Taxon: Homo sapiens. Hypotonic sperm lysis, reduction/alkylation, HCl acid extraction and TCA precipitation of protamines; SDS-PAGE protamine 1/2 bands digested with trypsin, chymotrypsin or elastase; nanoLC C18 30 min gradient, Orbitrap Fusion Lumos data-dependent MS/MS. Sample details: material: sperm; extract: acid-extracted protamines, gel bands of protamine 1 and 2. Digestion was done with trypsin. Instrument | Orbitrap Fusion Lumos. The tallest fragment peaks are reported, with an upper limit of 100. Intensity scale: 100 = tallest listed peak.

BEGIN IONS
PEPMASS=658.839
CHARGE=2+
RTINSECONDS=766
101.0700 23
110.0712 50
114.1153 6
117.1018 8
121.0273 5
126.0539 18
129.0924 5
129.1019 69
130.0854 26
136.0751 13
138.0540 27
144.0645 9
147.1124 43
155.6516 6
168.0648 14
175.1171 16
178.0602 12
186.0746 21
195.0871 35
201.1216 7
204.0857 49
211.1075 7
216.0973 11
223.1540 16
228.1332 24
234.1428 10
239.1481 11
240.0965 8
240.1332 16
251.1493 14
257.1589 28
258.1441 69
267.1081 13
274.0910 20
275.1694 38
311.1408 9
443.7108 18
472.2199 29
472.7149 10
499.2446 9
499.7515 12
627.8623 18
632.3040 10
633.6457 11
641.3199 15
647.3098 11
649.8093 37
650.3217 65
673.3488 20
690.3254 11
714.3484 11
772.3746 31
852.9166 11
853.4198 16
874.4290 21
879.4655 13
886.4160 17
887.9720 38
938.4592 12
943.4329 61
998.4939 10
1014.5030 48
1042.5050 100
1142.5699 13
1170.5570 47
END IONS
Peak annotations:
m/z 147.1124: y1
m/z 275.1694: y2
m/z 772.3746: b6
m/z 886.4160: b7
m/z 443.7108: b7++
m/z 943.4329: b8
m/z 472.2199: b8++
m/z 1042.5050: b9
m/z 1170.5570: b10
m/z 129.1019: y1-H2O
m/z 130.0854: y1-NH3
m/z 257.1589: y2-H2O
m/z 258.1441: y2-NH3
m/z 714.3484: y7-NH3
m/z 1142.5699: y10-H2O
m/z 1014.5030: a9
m/z 650.3217: precursor-NH3++
m/z 228.1332: int. VQ
m/z 101.0700: immonium Q
m/z 110.0712: immonium H
m/z 136.0751: immonium Y
Top hit: RLH(ox)YGENGVQK
How sure: 60%
Lower-ranked matches: none found
Precursor neutral mass: 1315.663 Da